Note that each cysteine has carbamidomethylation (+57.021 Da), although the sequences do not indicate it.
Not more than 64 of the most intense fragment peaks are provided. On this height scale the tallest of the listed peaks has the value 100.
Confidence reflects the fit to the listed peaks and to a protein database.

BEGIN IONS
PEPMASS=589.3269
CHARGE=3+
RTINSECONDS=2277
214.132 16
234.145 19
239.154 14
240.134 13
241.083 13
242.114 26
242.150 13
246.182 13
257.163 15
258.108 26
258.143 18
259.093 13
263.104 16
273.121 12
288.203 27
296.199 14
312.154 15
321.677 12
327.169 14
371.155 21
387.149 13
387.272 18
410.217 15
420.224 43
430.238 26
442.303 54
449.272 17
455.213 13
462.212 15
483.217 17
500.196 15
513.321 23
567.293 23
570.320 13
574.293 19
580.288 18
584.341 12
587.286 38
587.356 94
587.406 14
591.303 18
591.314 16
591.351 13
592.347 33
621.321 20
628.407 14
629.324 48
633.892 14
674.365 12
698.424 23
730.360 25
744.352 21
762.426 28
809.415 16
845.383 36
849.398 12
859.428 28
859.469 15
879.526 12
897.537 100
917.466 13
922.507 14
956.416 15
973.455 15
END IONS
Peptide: [+42.0106]-AQEEIQKPTASVPVVK (prob. 99%)
Mods: acetylation on the N-terminus
Monoisotopic mass: 1764.9622 Da
Matched intensity: 28%
Order taken from the database: A1-Q2, I5-Q6, P8-A10, S11-V12, P13-V14, V15-K16
Ion assignments: 240.134 internal ASV-H2O, 242.114 b2, 246.182 y2, 258.143 internal ASV, 296.199 internal VPV, 371.155 b3, 387.149 internal QEE, 442.303 y4, 449.272 y9^2+, 500.196 b4, 513.321 y10^2+, 628.407 y6, 633.892 y12^2+, 698.424 y13^2+, 879.526 y9-H2O, 897.537 y9

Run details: This one is from Arabidopsis thaliana. Sample conditions: extract: IgG bead affinity purification, in-gel tryptic digest. Digestion enzyme: trypsin. Instrument: maXis.